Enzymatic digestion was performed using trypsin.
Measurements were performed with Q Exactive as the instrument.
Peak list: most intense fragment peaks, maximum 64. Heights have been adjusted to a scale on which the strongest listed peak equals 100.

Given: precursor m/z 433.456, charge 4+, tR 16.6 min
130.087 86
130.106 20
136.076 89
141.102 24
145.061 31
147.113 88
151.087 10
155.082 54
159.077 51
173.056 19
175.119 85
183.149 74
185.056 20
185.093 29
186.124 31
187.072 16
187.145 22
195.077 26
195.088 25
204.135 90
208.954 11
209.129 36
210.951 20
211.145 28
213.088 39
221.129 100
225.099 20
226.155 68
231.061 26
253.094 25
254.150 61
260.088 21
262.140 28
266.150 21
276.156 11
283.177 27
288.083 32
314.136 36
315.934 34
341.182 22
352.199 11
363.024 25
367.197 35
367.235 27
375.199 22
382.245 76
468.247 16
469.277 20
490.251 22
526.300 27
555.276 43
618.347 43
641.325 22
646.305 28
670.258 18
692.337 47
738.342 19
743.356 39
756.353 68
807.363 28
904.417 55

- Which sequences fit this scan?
  KPGVSGDDAPDHSTYGK
Conf.: 0.99

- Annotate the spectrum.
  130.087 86 y1-NH3
130.106 20 n/a
136.076 89 Imm-Y
141.102 24 n/a
145.061 31 internal SG
147.113 88 y1
151.087 10 n/a
155.082 54 internal PG
159.077 51 internal DA-CO
173.056 19 internal GD
175.119 85 n/a
183.149 74 n/a
185.056 20 n/a
185.093 29 internal PD-CO
186.124 31 y2-H2O
187.072 16 internal DA
187.145 22 n/a
195.077 26 n/a
195.088 25 n/a
204.135 90 y2
208.954 11 n/a
209.129 36 b2-NH3
210.951 20 n/a
211.145 28 n/a
213.088 39 internal PD
221.129 100 n/a
225.099 20 internal HS
226.155 68 b2
231.061 26 internal DD
253.094 25 internal DH
254.150 61 internal PGV
260.088 21 internal SGD
262.140 28 n/a
266.150 21 b3-NH3
276.156 11 n/a
283.177 27 b3
288.083 32 internal GDD
314.136 36 n/a
315.934 34 n/a
341.182 22 internal PGVS
352.199 11 n/a
363.024 25 n/a
367.197 35 y3
367.235 27 n/a
375.199 22 n/a
382.245 76 b4
468.247 16 y4
469.277 20 b5
490.251 22 n/a
526.300 27 b6
555.276 43 y5
618.347 43 n/a
641.325 22 b7
646.305 28 n/a
670.258 18 n/a
692.337 47 y6
738.342 19 b8-H2O
743.356 39 n/a
756.353 68 b8
807.363 28 y7
904.417 55 y8

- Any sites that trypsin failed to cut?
  No missed cleavages.